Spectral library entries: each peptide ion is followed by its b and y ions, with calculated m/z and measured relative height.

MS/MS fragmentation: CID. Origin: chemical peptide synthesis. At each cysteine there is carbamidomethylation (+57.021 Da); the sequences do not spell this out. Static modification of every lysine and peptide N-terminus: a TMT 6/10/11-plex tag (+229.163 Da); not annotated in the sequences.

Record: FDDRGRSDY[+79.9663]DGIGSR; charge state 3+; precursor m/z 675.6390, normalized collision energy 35
1049.3936 : 0.07 "y9"
976.5162 : 0.05 "b6"
962.3615 : 0.02 "y8"
925.8990 : 0.08 "b14++"
882.3830 : 0.05 "b13++"
853.8723 : 0.02 "b12++"
847.3346 : 0.27 "y7"
824.8392 : 0.03 "y14++"
820.4151 : 0.01 "b5"
797.3303 : 0.03 "b11++"
768.8195 : 0.51 "b10++"
767.3257 : 0.53 "y13++"
763.3936 : 0.02 "b4"
711.3060 : 0.16 "b9++"
709.8123 : 0.52 "y12++"
631.7617 : 0.33 "y11++"
607.2925 : 0.40 "b3"
604.3049 : 0.04 "y6"
603.2510 : 0.02 "y10++"
589.7912 : 0.28 "b8++"
532.2778 : 0.05 "b7++"
525.2004 : 0.01 "y9++"
492.2656 : 0.49 "b2"
489.2780 : 1.00 "y5"
432.2565 : 0.02 "y4"
410.7112 : 0.01 "b5++"
382.2004 : 0.02 "b4++"
377.2386 : 0.03 "b1"
319.1725 : 0.02 "y3"
302.6561 : 0.01 "y6++"
262.1510 : 0.01 "y2"

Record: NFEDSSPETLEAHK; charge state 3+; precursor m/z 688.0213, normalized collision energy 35
1549.7219 : 0.09 "b12"
1478.6848 : 0.06 "b11"
1349.6422 : 0.04 "b10"
1236.5582 : 0.09 "b9"
1153.6415 : 0.04 "y8"
1135.5105 : 0.20 "b8"
1056.5887 : 0.02 "y7"
927.5461 : 0.08 "y6"
909.4152 : 0.97 "b6"
859.9254 : 0.06 "y13++"
843.8940 : 0.21 "b13++"
826.4984 : 0.14 "y5"
822.3831 : 0.14 "b5"
786.3912 : 0.04 "y12++"
735.3511 : 0.35 "b4"
721.8699 : 0.05 "y11++"
713.4144 : 0.42 "y4"
664.3564 : 0.33 "y10++"
620.8404 : 0.06 "y9++"
620.3242 : 0.13 "b3"
584.3718 : 0.61 "y3"
577.3243 : 0.30 "y8++"
513.3347 : 1.00 "y2"
491.2816 : 0.05 "b2"
464.2767 : 0.20 "y6++"
413.7528 : 0.11 "y5++"
376.2757 : 0.62 "y1"
357.2108 : 0.07 "y4++"
344.2131 : 0.06 "b1"
292.6895 : 0.12 "y3++"
257.1710 : 0.19 "y2++"

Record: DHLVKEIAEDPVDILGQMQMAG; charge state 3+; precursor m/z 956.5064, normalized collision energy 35
1608.8998 : 0.03 "b10"
1364.8302 : 0.03 "b8"
1295.7012 : 0.13 "b19++"
1259.6123 : 0.11 "y12"
1231.6719 : 0.34 "b18++"
1166.1516 : 0.42 "b17++"
1102.1223 : 0.16 "b16++"
1073.6117 : 0.73 "b15++"
1063.4911 : 0.03 "y10"
1017.0696 : 0.58 "b14++"
960.5276 : 0.18 "b13++"
903.0141 : 0.27 "b12++"
853.4799 : 0.05 "b11++"
835.3801 : 0.06 "y8"
804.9535 : 1.00 "b10++"
747.4401 : 0.18 "b9++"
722.2960 : 0.05 "y7"
694.4086 : 0.02 "b4"
682.9188 : 0.08 "b8++"
665.2745 : 0.02 "y6"
647.4002 : 0.10 "b7++"
590.8582 : 0.06 "b6++"
537.2159 : 0.03 "y5"
526.3369 : 0.02 "b5++"
406.1755 : 0.02 "y4"
345.1971 : 0.05 "b1"

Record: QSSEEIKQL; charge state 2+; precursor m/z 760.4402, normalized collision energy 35
1260.7200 : 0.04 "b7"
1162.6517 : 0.66 "y8"
1075.6196 : 0.26 "y7"
988.5876 : 0.16 "y6"
903.4621 : 0.35 "b6"
859.5450 : 0.31 "y5"
790.3781 : 0.57 "b5"
730.5024 : 0.47 "y4"
694.8929 : 0.96 "b8++"
661.3354 : 0.35 "b4"
630.8636 : 1.00 "b7++"
617.4184 : 0.53 "y3"
581.8295 : 0.02 "y8++"
532.2928 : 0.12 "b3"
445.2608 : 0.15 "b2"
358.2288 : 0.33 "b1"

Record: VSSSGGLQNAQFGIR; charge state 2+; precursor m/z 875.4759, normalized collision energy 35
1575.8329 : 0.25 "b14"
1462.7488 : 0.08 "b13"
1421.7131 : 1.00 "y14"
1405.7273 : 0.13 "b12"
1334.6812 : 0.30 "y13"
1258.6589 : 0.26 "b11"
1247.6492 : 0.28 "y12"
1160.6171 : 0.34 "y11"
1130.6003 : 0.24 "b10"
1103.5956 : 0.17 "y10"
1059.5632 : 0.21 "b9"
1046.5741 : 0.08 "y9"
945.5203 : 0.29 "b8"
933.4901 : 0.24 "y8"
817.4617 : 0.29 "b7"
805.4315 : 0.21 "y7"
704.3776 : 0.21 "b6"
691.3886 : 0.27 "y6"
647.3562 : 0.12 "b5"
620.3515 : 0.13 "y5"
590.3347 : 0.15 "b4"
503.3027 : 0.17 "b3"
492.2929 : 0.13 "y4"
416.2707 : 0.17 "b2"
345.2245 : 0.06 "y3"
329.2386 : 0.29 "b1"

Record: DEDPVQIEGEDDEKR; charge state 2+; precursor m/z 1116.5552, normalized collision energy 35
1887.9133 : 0.03 "y14"
1758.8707 : 0.04 "y13"
1700.7336 : 0.08 "b13"
1643.8438 : 1.00 "y12"
1571.6910 : 0.22 "b12"
1546.7910 : 0.01 "y11"
1456.6641 : 0.24 "b11"
1447.7227 : 0.05 "y10"
1341.6372 : 0.07 "b10"
1319.6641 : 0.08 "y9"
1212.5946 : 0.01 "b9"
1206.5800 : 0.08 "y8"
1155.5731 : 0.20 "b8"
1077.5374 : 0.29 "y7"
1029.4994 : 0.06 "b14++"
1026.5305 : 0.08 "b7"
1020.5159 : 0.02 "y6"
944.4603 : 0.17 "y14++"
913.4465 : 0.11 "b6"
891.4733 : 0.09 "y5"
879.9390 : 0.07 "y13++"
822.4255 : 0.61 "y12++"
785.3879 : 0.07 "b5"
776.4464 : 0.33 "y4"
724.3649 : 0.02 "y10++"
686.3195 : 0.02 "b4"
661.4194 : 0.29 "y3"
660.3356 : 0.02 "y9++"
589.2667 : 0.96 "b3"
539.2723 : 0.02 "y7++"
532.3768 : 0.16 "y2"
474.2397 : 0.09 "b2"
345.1971 : 0.06 "b1"

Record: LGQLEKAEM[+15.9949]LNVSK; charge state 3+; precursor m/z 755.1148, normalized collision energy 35
901.0183 : 0.67 "b12++"
851.4841 : 0.33 "b11++"
737.9207 : 0.33 "b9++"
676.4191 : 0.67 "y4"
664.4030 : 1.00 "b8++"
463.3078 : 0.67 "y2"

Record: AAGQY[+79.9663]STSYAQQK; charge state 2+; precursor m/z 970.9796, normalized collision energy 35
1640.7518 : 0.31 "y12"
1569.7147 : 0.48 "y11"
1565.6835 : 0.26 "b12"
1512.6934 : 0.02 "y10"
1437.6249 : 0.30 "b11"
1384.6348 : 0.22 "y9"
1309.5663 : 0.37 "b10"
1238.5292 : 0.14 "b9"
1141.6051 : 0.44 "y8"
1075.4658 : 0.05 "b8"
1054.5730 : 0.31 "y7"
988.4338 : 0.09 "b7"
953.5254 : 1.00 "y6"
887.3862 : 0.11 "b6"
866.4933 : 0.43 "y5"
820.8796 : 0.03 "y12++"
800.3541 : 0.28 "b5"
785.3610 : 0.01 "y11++"
703.4300 : 0.67 "y4"
692.8210 : 0.05 "y9++"
632.3929 : 0.38 "y3"
557.3245 : 0.32 "b4"
504.3343 : 0.37 "y2"
429.2659 : 0.17 "b3"
376.2757 : 0.39 "y1"
372.2444 : 0.37 "b2"
301.2073 : 0.24 "b1"